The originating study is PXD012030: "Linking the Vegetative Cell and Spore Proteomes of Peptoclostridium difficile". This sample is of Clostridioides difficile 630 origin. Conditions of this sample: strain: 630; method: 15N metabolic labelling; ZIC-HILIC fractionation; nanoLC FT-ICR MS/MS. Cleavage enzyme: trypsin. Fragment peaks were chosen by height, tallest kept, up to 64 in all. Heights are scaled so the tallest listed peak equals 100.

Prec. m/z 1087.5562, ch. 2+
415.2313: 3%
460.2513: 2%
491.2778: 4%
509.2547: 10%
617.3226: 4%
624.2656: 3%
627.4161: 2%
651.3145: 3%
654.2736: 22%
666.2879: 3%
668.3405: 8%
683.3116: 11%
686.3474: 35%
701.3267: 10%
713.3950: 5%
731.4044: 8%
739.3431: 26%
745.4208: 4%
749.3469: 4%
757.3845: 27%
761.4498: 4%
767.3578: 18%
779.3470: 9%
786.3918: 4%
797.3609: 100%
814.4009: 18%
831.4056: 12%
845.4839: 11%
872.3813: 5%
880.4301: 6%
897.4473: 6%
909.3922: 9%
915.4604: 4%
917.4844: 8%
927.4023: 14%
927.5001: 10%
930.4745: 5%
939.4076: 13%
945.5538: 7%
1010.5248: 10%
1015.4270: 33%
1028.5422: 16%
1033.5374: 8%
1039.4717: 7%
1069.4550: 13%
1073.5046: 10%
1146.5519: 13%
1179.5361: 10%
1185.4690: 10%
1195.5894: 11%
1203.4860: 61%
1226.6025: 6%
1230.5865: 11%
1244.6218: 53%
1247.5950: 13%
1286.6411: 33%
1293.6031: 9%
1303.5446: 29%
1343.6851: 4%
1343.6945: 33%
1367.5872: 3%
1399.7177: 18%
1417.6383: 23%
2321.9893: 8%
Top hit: IPVFAGNDITSEVYYFKPN (very likely)
PTMs: none
Elemental formula: C103H148N22O30
Cleavages seen: 5 of 18
Source protein: Cupin type-2 domain-containing protein (CD630_18800, Q187J3)
Protein positions: 24-42
Neutral mass: 2173.098 Da
Termini: one end was not made by the enzyme
Residues the ladder does not order: I1-I9, S11-E12, Y15-N19
Fragment matches: 1244.62: b12, 1028.54: b10, 1247.60: y10, 1146.55: y9, 831.41: y6, 927.50: b9, 1010.52: b10-H2O, 668.34: y5, 1226.60: b12-H2O, 930.47: y7, 1343.69: b13, 651.31: y5-NH3, 415.23: internal PVFA